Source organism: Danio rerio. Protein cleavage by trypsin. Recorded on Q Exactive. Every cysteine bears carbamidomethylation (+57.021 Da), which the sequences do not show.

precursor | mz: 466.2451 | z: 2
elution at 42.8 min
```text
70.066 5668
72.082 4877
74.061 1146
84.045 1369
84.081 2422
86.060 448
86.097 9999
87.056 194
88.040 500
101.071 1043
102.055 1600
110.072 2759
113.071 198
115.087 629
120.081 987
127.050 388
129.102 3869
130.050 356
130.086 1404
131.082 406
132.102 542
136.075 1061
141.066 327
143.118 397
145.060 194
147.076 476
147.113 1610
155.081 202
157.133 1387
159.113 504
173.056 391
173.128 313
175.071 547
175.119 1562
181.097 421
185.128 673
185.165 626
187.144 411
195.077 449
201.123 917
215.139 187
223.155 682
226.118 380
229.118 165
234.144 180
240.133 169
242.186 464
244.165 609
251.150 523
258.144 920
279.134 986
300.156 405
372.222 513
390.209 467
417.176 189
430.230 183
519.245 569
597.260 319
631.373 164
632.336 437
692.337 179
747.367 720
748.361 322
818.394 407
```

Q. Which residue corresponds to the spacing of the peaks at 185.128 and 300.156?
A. The match is aspartate (D): gap 115.028, residue mass 115.027.

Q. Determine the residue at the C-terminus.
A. Arginine [R].

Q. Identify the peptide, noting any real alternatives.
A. LADIESQR
Conf.: very high
Other candidates: none close

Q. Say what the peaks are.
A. 86.097 [immonium L/I], 102.055 [immonium E], 175.119 [y1+], 157.133 [a2+], 84.045 [immonium E-H2O], 101.071 [immonium Q], 747.367 [y6+], 185.128 [b2+], 88.040 [immonium D], 390.209 [y3+], 632.336 [y5+], 818.394 [y7+], 300.156 [b3+]

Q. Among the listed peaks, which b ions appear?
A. b2 and b3.

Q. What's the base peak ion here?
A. Ion: immonium L/I. m/z: 86.097. Corresponds to the immonium ion of leucine or isoleucine.

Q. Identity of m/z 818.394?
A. Peak m/z 818.394 -> y7+: the last 7 residues (ADIESQR), charge 1+.

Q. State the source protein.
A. Major vault protein (mvp, Q6P3L0), residues 791 to 798.